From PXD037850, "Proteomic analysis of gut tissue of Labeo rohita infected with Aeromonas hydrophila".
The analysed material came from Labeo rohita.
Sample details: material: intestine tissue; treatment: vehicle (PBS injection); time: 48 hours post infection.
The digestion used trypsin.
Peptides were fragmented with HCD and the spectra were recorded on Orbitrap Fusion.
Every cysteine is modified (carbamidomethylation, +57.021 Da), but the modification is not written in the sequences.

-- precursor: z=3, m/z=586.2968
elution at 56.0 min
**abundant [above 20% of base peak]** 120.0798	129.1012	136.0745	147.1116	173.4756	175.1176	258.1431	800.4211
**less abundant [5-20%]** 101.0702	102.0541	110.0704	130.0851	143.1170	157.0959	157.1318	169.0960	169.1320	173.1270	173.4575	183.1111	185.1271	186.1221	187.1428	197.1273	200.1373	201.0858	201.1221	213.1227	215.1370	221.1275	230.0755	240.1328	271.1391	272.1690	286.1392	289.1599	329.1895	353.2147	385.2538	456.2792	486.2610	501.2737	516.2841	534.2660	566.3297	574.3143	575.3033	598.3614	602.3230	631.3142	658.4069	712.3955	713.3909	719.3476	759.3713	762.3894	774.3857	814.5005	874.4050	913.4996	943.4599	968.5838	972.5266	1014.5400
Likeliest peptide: VGNLTVVAEDQDNLNR
ID confidence: high
Elemental formula: C72H121N23O28
Monoisotopic mass: 1755.8751 Da
Precursor mass error: -3.7 ppm
From protein: Aspartate aminotransferase (ROHU_030563, A0A498LHI8)
Organism: Labeo rohita
Peak assignments: 175.1176 is y1 +R; 289.1599 is y2 +N; 516.2841 is y4 +NL; 631.3142 is y5 +D; 759.3713 is y6 +Q; 874.4050 is y7 +D; 534.2660 is y14³⁺; 157.0959 is b2 +VG; 271.1391 is b3 +N; 566.3297 is b6-H2O; 129.1012 is a2; 101.0702 is immonium Q; 102.0541 is immonium E